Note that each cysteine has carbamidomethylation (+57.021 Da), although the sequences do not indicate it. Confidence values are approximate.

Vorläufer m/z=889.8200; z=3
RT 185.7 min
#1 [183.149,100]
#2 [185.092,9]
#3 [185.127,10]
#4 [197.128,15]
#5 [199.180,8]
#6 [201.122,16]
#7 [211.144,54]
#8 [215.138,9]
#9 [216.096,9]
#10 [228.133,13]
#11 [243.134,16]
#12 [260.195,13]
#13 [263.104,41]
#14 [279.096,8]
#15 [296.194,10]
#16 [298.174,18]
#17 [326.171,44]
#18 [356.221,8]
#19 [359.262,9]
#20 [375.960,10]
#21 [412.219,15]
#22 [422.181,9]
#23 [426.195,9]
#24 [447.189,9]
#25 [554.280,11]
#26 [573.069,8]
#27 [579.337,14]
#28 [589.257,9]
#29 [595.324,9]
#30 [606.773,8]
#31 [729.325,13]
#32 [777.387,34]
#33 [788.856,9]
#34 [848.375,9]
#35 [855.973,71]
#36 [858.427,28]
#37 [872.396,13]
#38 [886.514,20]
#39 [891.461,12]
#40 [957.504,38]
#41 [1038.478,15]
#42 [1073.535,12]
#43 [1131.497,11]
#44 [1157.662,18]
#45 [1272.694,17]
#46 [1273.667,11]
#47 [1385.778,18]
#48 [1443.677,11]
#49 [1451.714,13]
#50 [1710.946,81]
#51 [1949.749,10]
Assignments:
* 260.20 = y2
* 359.26 = y3
* 886.51 = y7
* 1157.66 = y10
* 579.34 = y10++
* 1272.69 = y11
* 1385.78 = y12
* 1710.95 = y15
* 855.97 = y15++
* 211.14 = b2
* 298.17 = b3
* 412.22 = b4
* 858.43 = b8
* 957.50 = b9
* 183.15 = a2
* 197.13 = int(VP)
* 201.12 = int(IS)
* 215.14 = int(TI)
* 228.13 = int(QV)
* 243.13 = int(EI)
* 263.10 = int(DF)
* 326.17 = int(PVE)
* 554.28 = int(PVEID)
Top candidate: PISNADFIVPVEIDGTIHQVYVLK
Estimated confidence: 0.90
Formula: C124H195N29O36
Theoretical neutral mass: 2666.4320 Da
Error: +2.3 ppm
Intensity explained: 69%

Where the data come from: The specimen is from Homo sapiens. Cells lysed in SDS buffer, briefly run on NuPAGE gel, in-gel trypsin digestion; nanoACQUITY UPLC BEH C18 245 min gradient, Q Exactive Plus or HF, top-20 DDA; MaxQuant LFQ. Recorded for this sample: material: cultured cells; medium: RPMI 1640 with 10% fetal calf serum. Digestion was done with trypsin. Precursor fragmentation: HCD.